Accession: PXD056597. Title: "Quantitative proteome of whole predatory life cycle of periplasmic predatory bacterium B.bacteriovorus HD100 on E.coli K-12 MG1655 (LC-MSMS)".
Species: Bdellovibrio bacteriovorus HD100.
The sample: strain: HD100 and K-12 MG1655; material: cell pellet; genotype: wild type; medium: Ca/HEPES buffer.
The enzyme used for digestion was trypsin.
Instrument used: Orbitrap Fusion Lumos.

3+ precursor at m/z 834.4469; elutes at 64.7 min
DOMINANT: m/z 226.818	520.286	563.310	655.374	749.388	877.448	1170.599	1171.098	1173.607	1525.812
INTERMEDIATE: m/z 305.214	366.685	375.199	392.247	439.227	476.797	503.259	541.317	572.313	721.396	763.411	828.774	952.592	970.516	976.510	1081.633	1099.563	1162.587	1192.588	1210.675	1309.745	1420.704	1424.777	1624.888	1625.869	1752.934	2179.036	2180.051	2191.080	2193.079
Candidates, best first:
1. [+304.2071]-SGNWQVTDVEEK[+304.2071]PTFR [secure]
Chemical formula: C99[13C]14H175N25[15N]4O34
Monoisotopic mass: 2500.3207 Da
Mass error: -0.7 ppm
Intensity explained: 55%
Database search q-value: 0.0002
Protein match: DNA topoisomerase 1 (topA, Q6MP96)
Observed mass: 2500.319 Da
Order taken from the database: G2-N3, P13-R16
Assigned peaks: cleaved tag (305.214), b(1) (392.247), y(5)++ (476.797), y(4)-NH3 (503.259), y(4) (520.286), y(6)++ (541.317), b(3) (563.310), y(8)++ (655.374), a(4) (721.396), b(4) (749.388), y(10)++ (763.411), p-NH3+++ (828.774), b(5) (877.448), y(5) (952.592), b(6) (976.510), y(6) (1081.633), b(8) (1192.588), y(7) (1210.675), y(8) (1309.745), b(10) (1420.704), y(9) (1424.777), y(10) (1525.812), y(11) (1624.888), y(12) (1752.934)